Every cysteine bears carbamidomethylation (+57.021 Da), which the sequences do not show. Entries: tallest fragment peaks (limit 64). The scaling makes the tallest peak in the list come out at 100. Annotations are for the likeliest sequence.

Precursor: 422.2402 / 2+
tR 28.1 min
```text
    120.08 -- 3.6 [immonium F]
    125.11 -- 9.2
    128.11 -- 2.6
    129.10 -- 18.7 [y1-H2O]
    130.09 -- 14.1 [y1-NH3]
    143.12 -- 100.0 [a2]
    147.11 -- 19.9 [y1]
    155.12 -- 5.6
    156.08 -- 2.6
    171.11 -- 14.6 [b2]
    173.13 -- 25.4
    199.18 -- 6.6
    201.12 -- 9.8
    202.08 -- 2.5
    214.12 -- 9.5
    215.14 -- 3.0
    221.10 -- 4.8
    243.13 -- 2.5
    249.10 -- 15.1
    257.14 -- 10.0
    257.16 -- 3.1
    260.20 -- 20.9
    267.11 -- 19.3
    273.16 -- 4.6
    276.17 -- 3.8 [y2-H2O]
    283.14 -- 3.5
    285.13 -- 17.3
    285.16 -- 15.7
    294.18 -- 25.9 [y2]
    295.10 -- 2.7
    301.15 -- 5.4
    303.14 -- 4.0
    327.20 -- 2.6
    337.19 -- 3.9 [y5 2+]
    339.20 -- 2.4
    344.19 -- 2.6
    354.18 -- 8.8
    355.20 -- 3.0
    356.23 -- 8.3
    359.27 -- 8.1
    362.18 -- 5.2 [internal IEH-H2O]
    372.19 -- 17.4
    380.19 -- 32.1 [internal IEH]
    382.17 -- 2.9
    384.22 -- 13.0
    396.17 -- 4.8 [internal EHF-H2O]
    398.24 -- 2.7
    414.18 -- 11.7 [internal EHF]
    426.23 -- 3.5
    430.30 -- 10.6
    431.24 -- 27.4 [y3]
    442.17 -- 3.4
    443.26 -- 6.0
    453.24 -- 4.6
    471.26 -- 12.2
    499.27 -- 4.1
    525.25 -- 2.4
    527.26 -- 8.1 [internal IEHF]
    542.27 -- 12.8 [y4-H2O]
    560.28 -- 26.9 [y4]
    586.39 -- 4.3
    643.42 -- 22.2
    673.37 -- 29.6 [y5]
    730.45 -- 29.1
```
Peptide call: GLIEHFK (probable, 95%)
Modified residues: none | Molecular formula: C40H62N10O10 | Calculated mass: 842.4650 Da | Mass error: +1.0 ppm | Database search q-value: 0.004 | Neutral mass: 842.466 Da
Looks chimeric with: LSGGVAVIK, charge 2, m/z 422.27; its peaks: 201.12 (b2) | 260.20 (y2) | 359.27 (y3) | 430.30 (y4) | 586.39 (y6) | 643.42 (y7) | 730.45 (y8)

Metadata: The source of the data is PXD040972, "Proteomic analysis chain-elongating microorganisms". Experimental condition: organism: Clostridium kluyveri-dominated enrichment culture; material: cell pellet; medium: mineral medium. Protein digestion was performed with trypsin. Instrument = Q Exactive; fragmentation = HCD.